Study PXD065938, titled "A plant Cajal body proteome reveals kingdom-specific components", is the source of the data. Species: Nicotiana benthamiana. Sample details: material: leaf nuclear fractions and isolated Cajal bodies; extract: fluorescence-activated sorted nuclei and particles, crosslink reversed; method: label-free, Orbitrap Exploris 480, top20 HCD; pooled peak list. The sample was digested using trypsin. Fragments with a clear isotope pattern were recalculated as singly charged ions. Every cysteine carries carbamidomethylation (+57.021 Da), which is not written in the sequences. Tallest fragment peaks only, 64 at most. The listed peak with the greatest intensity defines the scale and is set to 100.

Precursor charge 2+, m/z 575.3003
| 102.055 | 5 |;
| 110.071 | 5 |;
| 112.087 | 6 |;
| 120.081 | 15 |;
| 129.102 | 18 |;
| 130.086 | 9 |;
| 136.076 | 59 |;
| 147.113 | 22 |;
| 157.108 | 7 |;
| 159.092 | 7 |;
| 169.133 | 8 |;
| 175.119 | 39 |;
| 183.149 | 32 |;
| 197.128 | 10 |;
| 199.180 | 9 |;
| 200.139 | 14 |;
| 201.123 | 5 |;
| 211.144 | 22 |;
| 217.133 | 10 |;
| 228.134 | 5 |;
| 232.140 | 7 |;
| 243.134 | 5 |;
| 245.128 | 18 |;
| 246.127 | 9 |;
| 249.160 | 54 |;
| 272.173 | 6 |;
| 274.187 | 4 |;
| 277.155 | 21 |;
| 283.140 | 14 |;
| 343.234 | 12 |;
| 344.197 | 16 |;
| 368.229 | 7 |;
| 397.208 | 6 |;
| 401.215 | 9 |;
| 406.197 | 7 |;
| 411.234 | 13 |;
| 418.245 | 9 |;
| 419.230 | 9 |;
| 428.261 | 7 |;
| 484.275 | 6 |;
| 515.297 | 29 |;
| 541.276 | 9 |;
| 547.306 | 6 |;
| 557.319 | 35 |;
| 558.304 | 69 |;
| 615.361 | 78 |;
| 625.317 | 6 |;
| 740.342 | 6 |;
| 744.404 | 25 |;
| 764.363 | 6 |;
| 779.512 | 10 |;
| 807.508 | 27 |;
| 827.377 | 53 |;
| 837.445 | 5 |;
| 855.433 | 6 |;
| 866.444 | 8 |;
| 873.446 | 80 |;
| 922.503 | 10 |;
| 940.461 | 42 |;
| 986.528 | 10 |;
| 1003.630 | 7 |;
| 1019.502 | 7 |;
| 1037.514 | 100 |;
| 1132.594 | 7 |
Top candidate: YLEEPVFPR, 99%
Molecular formula: C55H80N12O15 | Calculated monoisotopic mass: 1148.5866 Da | Error: -0.5 ppm | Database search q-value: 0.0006 | Observed mass: 1148.586 Da
Annotation:
102.06  imm E
112.09  imm R-NH3
120.08  imm F
136.08  imm Y
157.11  y1-H2O
175.12  y1
249.16  a2
272.17  y2
277.16  b2
344.20  int PVF
406.20  b3
615.36  y5
744.40  y6
855.43  y7-H2O
873.45  y7
986.53  y8